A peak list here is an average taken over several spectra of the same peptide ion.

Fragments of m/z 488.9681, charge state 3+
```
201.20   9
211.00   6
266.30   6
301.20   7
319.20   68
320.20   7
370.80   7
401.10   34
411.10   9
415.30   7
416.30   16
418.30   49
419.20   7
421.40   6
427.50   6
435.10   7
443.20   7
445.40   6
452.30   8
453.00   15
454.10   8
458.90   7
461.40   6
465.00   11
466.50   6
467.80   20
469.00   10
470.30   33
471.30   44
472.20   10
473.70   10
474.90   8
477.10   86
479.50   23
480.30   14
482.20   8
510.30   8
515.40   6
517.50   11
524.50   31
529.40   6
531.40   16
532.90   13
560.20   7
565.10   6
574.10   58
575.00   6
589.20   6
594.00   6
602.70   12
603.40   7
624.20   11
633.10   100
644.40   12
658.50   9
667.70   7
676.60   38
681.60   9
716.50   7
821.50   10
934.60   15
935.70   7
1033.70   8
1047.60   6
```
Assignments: 319.20 (y3) | 418.30 (y4) | 531.40 (y5) | 266.30 (y5^2+) | 644.40 (y6) | 532.90 (y10^2+) | 633.10 (y12^2+) | 676.60 (y13^2+) | 201.20 (b2) | 821.50 (b8) | 411.10 (b8^2+) | 934.60 (b9) | 467.80 (b9^2+) | 1047.60 (b10) | 524.50 (b10^2+) | 574.10 (b11^2+) | 602.70 (b12^2+) | 301.20 (y3-18) | 458.90 (b9-18^2+) | 515.40 (b10-18^2+) | 419.20 (y4 iso1) | 935.70 (b9 iso1)
Top hit: ISSIVHLALLVGSR, confident
Theoretical neutral mass: 1463.8824 Da
Matched intensity: 49%
Bonds covered: 8 of 13
Protein match: Nucleoporin nup186 (nup186, P78847)

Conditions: Biological source: Schizosaccharomyces pombe. MS2 fragmentation method: CID. Low-resolution MS/MS; allow 0.5 m/z on fragment masses.